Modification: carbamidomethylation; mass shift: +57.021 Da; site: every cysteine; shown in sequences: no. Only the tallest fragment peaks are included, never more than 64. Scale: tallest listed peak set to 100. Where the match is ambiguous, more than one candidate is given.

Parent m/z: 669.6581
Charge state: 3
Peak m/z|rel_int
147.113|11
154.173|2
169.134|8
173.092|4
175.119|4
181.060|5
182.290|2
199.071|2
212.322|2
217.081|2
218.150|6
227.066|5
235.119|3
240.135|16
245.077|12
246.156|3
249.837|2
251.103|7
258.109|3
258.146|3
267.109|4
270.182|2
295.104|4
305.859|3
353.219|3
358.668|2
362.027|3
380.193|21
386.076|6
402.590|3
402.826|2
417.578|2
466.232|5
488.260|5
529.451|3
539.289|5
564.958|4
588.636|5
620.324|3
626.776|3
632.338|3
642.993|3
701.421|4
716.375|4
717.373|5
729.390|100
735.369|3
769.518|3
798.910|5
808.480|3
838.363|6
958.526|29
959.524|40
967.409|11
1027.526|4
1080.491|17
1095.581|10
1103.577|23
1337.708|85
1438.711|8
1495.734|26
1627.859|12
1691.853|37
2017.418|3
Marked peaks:
ion	m/z
y1	175.12
y5	632.34
y6	729.39
y12	1438.71
y13	1495.73
y15	1691.85
b2	245.08
y15-CH4SO	1627.86
b2-H2O	227.07
a2	217.08
PVGPH internal	488.26
Leading candidate: EDAPVGPHLQSM(ox)PSEQIR, strong, 90%
Calculated monoisotopic mass: 2005.9527 Da | Bond coverage: 7 of 17 | Species: Mus musculus

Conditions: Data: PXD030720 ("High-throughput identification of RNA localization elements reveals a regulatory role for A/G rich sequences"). Sample source (organism): Mus musculus. The peptides result from digestion with trypsin. The measurements were made on Q Exactive HF. Fragment peaks have been charge-reduced to 1+ wherever their charge could be determined.